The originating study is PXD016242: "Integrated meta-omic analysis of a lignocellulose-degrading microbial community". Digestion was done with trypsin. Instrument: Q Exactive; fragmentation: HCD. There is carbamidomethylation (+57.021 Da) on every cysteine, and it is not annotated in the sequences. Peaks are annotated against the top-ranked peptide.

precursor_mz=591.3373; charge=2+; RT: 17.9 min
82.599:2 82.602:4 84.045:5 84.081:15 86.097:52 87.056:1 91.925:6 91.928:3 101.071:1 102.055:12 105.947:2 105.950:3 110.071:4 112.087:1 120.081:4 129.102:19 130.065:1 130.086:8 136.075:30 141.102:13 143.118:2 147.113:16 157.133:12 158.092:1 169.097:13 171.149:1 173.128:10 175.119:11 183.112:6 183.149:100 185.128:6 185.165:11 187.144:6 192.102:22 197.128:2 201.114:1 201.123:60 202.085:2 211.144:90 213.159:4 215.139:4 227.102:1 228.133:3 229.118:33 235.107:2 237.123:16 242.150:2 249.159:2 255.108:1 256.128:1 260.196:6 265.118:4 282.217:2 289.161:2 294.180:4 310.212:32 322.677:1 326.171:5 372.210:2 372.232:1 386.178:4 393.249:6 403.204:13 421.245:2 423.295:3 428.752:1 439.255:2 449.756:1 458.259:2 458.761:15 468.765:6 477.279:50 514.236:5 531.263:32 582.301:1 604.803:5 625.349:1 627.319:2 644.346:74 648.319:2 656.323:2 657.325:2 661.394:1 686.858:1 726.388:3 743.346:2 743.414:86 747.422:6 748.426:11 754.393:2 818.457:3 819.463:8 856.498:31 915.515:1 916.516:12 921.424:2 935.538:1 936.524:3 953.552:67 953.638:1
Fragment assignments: [(175.12, "y1 +R"), (289.16, "y2 +N"), (403.20, "y3 +N"), (531.26, "y4 +Q"), (644.35, "y5 +L"), (322.68, "y5 2+"), (743.41, "y6 +V"), (372.21, "y6 2+"), (856.50, "y7 +L"), (428.75, "y7 2+"), (953.55, "y8 +P"), (477.28, "y8 2+"), (229.12, "b2 +VE"), (326.17, "b3 +P"), (439.26, "b4 +L"), (158.09, "y1-NH3"), (386.18, "y3-NH3"), (514.24, "y4-NH3"), (627.32, "y5-NH3"), (726.39, "y6-NH3"), (936.52, "y8-NH3"), (468.77, "y8-NH3 2+"), (421.25, "b4-H2O"), (201.12, "a2"), (183.15, "int. PL-CO"), (185.17, "int. LV-CO"), (211.14, "int. PL"), (213.16, "int. LV"), (227.10, "int. EP"), (242.15, "int. LQ"), (310.21, "int. PLV"), (423.30, "int. PLVL"), (84.05, "imm(E-H2O)"), (86.10, "imm(L/I)"), (87.06, "imm(N)"), (101.07, "imm(Q)"), (102.06, "imm(E)"), (112.09, "imm(R-NH3)")]
Peptide call: VEPLVLQNNR 99%
Mods: none | Error: +3.1 ppm | Matched intensity: 70% | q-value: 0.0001 | Taxon: Acetivibrio thermocellus | Stretches of unproven order: V1-E2